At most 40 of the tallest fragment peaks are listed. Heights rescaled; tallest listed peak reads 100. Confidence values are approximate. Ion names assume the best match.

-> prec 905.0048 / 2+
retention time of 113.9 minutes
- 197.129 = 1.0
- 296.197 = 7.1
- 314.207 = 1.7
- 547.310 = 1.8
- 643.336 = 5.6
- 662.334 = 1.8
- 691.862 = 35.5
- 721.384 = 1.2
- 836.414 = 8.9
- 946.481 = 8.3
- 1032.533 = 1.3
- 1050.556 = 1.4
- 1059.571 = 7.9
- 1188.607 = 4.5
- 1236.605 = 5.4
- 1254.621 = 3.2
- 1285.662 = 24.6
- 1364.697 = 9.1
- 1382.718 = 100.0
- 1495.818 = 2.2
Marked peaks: 547.310: y5, 662.334: y6 +D, 946.481: y9 +GNL, 1059.571: y10 +L, 1188.607: y11 +E, 1285.662: y12 +P, 643.336: y12²⁺, 1382.718: y13 +P, 691.862: y13²⁺, 314.207: b3 +LTV, 1364.697: y13-H2O, 197.129: b2-H2O, 296.197: b3-H2O
Rank 1: LTVLPPELGNLDLTGQ[Deamidated]K
Estimated probability: 0.90
Other contenders: -
Monoisotopic mass: 1807.9931 Da
Share of listed intensity explained: 90%
Source protein: Ras suppressor protein 1 (RSU1, Q15404)
Position in protein: 192-208
Precursor neutral mass: 1807.995 Da

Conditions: Species: Homo sapiens. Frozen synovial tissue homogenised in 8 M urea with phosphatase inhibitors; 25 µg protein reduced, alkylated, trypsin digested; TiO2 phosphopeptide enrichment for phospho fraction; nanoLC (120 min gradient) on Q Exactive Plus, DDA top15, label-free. Conditions of this sample: material: synovial tissue biopsy; clinical group: rheumatoid arthritis, myeloid pathotype; treatment: none (treatment-naive); extract: total proteome. The digesting enzyme was trypsin.